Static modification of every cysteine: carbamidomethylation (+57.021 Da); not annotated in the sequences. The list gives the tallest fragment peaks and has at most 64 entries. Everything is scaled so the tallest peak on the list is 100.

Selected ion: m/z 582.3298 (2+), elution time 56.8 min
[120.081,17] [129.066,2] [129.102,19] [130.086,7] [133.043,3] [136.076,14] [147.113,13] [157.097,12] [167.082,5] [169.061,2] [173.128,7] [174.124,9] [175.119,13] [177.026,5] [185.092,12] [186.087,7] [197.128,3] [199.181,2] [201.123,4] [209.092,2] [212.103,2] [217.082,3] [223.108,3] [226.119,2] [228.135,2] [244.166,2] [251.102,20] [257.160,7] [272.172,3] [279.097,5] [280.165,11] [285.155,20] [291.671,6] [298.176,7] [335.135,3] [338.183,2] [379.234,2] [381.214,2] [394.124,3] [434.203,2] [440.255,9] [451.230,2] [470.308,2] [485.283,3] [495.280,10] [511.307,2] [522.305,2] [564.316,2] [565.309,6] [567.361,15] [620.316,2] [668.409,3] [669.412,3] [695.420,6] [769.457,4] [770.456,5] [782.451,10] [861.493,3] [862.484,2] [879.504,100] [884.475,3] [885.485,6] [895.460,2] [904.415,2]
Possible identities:
  VGQPSIPGGPVR: high
Mods: none; Elemental formula: C51H86N16O15; Explained intensity: 60%; Protein match: Alpha-2-HS-glycoprotein (AHSG, P12763); Location: 337-348; Organism: Bos taurus; Neutral mass: 1162.645 Da; Specificity: one end was not made by the enzyme; Residues the ladder does not order: V1-G2, G8-V11
Peaks accounted for:
175.119	y1
485.283	y5
291.671	y6(2+)
695.420	y7
782.451	y8
879.504	y9
440.255	y9(2+)
157.097	b2
285.155	b3
861.493	y9-H2O
862.484	y9-NH3
495.280	y10-H2O(2+)
451.230	b5-H2O
564.316	b6-H2O
129.102	a2
257.160	a3
167.082	PS-H2O internal
173.128	SI-CO internal
185.092	PS internal
186.087	GQ internal
197.128	PV internal
201.123	SI internal
212.103	PGG internal
226.119	QP internal
280.165	PSI-H2O internal
298.176	PSI internal

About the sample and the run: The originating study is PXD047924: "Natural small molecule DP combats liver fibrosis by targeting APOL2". The sample was taken from Homo sapiens. Proteins were proteolysed with trypsin. The fragmentation method was HCD, and the measurements were made on Q Exactive.